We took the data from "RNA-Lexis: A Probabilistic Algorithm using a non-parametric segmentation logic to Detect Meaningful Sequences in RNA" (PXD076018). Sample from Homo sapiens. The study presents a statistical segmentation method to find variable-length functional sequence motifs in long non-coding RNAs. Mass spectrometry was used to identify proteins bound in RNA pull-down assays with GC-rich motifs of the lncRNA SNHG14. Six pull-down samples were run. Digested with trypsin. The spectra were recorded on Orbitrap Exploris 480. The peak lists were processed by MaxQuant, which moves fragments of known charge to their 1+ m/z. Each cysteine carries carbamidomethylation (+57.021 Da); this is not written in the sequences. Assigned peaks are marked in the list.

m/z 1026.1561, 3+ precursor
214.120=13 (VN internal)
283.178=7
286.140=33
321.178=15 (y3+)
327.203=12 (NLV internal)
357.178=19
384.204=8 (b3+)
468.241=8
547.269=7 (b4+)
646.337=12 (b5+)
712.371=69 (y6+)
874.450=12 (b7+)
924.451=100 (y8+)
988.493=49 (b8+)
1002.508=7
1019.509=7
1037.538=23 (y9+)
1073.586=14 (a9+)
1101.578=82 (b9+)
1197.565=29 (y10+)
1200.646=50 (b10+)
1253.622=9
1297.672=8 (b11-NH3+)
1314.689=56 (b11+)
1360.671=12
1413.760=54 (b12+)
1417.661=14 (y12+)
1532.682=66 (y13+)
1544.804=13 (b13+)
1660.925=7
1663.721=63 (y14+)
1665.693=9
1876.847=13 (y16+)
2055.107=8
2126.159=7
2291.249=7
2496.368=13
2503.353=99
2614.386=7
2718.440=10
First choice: VFHYVLDNLVNVMN(deam)GYCLPDPFFSSK (confidence 99%)
Formula: C143H206N32O40S2; Error: -1.5 ppm; Bonds covered: 16 of 25; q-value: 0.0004; Protein: Acetyl-CoA carboxylase 1 (ACACA, Q13085); Protein positions: 852-877; Species: Homo sapiens; Measured neutral mass: 3075.446 Da; Order not shown by the fragments: V1-H3, L6-D7, G15-Y16, P19-D20, P21-F23, S24-K26